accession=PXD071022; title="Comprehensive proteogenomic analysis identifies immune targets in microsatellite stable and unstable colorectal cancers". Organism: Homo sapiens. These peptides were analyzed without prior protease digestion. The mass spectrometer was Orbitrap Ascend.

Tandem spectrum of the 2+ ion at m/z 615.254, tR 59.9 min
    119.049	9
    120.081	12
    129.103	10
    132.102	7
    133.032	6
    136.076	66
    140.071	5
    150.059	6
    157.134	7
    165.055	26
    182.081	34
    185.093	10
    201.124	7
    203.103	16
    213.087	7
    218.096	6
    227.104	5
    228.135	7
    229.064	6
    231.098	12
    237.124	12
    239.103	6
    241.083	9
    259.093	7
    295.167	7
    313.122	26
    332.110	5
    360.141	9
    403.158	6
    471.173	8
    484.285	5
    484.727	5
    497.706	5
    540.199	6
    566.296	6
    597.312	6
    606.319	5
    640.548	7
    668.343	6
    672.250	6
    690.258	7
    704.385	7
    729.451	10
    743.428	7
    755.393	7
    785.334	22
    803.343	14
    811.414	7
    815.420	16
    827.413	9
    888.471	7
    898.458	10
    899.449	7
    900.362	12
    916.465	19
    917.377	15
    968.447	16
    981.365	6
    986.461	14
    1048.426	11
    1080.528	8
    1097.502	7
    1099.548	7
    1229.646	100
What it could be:
* ETEESNLNMY - confident, 99%
Mods: none; Matched intensity: 33%; Backbone bonds with an ion: 6 of 9; Source protein: ATPase family AAA domain-containing protein 2 (ATAD2, Q6PL18); Taxon: Homo sapiens; Neutral mass: 1228.493 Da; Order taken from the database: E1-T2, E4-N6
Fragment annotation:
| m/z | ion |
|---|---|
| 136.076 | Imm-Y |
| 182.081 | y1 |
| 203.103 | a2 |
| 213.087 | b2-H2O |
| 231.098 | b2 |
| 313.122 | y2 |
| 360.141 | b3 |
| 471.173 | b4-H2O |
| 672.250 | b6-H2O |
| 690.258 | b6 |
| 785.334 | b7-H2O |
| 803.343 | b7 |
| 900.362 | b8-NH3 |
| 1048.426 | b9 |